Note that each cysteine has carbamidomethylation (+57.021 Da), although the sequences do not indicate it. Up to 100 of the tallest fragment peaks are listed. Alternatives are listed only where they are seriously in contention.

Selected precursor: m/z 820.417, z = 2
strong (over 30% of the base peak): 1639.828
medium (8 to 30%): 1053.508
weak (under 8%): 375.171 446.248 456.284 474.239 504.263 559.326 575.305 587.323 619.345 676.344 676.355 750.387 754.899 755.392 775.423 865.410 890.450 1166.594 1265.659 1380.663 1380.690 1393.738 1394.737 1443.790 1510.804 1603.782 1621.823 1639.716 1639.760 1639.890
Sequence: MKDVLYDVTALEDK, probability 99%
Molecular formula: C72H118N16O25S | Bonds covered: 10 of 13 | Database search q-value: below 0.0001 | Observed mass: 1638.819 Da | Stretches of unproven order: L11-K14
Fragment ions:
m/z 375.17: b3
m/z 456.28: int KDVL
m/z 474.24: b4
m/z 504.26: y4
m/z 559.33: a5
m/z 575.31: y5
m/z 587.32: b5
m/z 676.36: y6
m/z 750.39: b6
m/z 754.90: y13(2+)
m/z 775.42: y7
m/z 865.41: b7
m/z 890.45: y8
m/z 1053.51: y9
m/z 1166.59: y10
m/z 1265.66: y11
m/z 1380.69: y12
m/z 1639.83: prec

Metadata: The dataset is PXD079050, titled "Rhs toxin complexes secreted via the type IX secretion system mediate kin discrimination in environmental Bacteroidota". The sample was obtained from Chryseobacterium nematophagum. Conditions of this sample: material: culture supernatant (secreted proteins); time: overnight culture; extract: TCA precipitation. For digestion, trypsin was used. Note that the instrument was timsTOF HT.